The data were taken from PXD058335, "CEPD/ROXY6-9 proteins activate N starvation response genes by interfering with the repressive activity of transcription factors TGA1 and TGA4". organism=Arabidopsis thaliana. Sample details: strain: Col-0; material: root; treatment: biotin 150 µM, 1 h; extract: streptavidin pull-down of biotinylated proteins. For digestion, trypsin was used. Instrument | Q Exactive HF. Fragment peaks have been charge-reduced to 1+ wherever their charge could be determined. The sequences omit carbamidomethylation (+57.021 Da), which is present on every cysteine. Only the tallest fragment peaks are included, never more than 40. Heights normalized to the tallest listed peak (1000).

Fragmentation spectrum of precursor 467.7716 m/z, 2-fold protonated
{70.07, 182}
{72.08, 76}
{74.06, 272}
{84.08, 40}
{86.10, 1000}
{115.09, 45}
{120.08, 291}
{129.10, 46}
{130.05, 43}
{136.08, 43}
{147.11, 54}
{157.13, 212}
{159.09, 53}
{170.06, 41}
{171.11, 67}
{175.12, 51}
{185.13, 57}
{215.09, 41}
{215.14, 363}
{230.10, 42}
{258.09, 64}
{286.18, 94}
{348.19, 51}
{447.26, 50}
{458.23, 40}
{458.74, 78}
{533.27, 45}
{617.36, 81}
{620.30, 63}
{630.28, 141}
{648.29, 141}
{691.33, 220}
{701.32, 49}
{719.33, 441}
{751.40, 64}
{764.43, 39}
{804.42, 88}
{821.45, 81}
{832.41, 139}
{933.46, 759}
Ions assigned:
147.11,y1
348.19,y4
447.26,y5
617.36,y7
764.43,y8
821.45,y9
171.11,b2
129.10,y1-H2O
804.42,y9-NH3
72.08,imm V
84.08,imm K-NH3
86.10,imm L/I
120.08,imm F
Assignment: LGFGLVGSGK
ID confidence: secure, 99%
Mods: none; Theoretical neutral mass: 933.5284 Da; Share of listed intensity explained: 34%; Backbone bonds with an ion: 6 of 9; Observed mass: 933.529 Da; Order taken from the database: G4-L5, G7-G9